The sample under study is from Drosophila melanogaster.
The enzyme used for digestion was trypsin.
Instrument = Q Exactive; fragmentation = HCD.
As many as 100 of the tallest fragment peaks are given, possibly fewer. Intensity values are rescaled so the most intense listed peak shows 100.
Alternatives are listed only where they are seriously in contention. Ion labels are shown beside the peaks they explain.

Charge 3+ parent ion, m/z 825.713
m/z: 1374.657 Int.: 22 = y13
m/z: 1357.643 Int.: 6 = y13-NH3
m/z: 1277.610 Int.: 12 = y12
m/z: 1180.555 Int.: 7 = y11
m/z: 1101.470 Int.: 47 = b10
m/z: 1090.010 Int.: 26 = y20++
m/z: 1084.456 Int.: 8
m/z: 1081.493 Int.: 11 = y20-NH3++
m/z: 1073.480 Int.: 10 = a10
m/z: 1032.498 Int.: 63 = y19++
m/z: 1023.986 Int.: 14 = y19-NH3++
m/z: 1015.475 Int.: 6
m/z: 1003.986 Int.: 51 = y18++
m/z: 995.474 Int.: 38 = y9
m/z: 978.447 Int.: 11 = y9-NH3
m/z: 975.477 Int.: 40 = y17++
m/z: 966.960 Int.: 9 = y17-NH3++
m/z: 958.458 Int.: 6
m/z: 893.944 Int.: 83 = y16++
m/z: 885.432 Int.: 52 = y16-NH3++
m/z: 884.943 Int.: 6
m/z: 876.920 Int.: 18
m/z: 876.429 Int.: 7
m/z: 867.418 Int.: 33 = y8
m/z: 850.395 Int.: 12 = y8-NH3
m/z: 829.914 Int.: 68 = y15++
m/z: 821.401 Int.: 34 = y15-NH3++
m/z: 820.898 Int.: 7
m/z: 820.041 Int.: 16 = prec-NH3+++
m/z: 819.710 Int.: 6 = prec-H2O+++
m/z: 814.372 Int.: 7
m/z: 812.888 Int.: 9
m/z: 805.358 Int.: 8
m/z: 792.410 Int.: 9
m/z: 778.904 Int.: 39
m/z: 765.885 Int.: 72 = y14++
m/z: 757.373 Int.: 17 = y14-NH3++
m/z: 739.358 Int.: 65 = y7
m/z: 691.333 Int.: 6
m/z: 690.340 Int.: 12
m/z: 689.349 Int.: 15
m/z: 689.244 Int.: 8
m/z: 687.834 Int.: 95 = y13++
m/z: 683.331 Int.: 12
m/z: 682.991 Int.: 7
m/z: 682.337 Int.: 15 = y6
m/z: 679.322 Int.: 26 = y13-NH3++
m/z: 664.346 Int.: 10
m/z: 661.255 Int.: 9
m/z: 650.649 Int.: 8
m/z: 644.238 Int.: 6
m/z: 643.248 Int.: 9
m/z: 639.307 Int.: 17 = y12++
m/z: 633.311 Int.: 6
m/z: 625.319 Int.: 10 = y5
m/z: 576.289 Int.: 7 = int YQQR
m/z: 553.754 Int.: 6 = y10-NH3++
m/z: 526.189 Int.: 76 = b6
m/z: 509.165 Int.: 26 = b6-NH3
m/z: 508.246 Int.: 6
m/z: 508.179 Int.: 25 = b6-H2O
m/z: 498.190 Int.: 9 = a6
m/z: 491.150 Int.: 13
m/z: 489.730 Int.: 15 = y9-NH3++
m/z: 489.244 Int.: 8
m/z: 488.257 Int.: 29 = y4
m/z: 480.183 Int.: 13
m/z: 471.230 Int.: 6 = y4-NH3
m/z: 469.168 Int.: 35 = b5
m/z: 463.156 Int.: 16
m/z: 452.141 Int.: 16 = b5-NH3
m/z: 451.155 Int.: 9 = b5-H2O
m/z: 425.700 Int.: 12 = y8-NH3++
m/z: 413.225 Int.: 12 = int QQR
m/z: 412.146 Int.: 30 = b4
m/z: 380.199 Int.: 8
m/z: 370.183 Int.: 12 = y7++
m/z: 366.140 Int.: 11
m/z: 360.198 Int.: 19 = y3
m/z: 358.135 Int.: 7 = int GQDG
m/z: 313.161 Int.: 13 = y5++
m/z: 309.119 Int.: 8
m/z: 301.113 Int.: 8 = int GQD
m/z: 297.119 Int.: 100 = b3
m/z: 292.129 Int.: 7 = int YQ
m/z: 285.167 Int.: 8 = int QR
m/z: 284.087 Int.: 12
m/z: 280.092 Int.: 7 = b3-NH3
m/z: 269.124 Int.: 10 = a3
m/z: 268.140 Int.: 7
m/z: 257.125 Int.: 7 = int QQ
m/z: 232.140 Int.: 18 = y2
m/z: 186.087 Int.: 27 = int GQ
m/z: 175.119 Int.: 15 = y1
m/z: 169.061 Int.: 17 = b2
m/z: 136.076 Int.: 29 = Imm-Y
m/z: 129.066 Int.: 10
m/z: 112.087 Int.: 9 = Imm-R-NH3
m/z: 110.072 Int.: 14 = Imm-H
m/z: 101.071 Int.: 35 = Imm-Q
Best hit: [Gln->pyro-Glu]-QGQDGGYQQRPPGQQQGGHQQGR - firm, 99%
PTMs: cyclisation to pyroglutamate on the N-terminus
Molecular formula: C100H151N39O36
Theoretical neutral mass: 2474.1184 Da
Bonds covered: 20 of 22
Species: Drosophila melanogaster
Observed mass: 2474.117 Da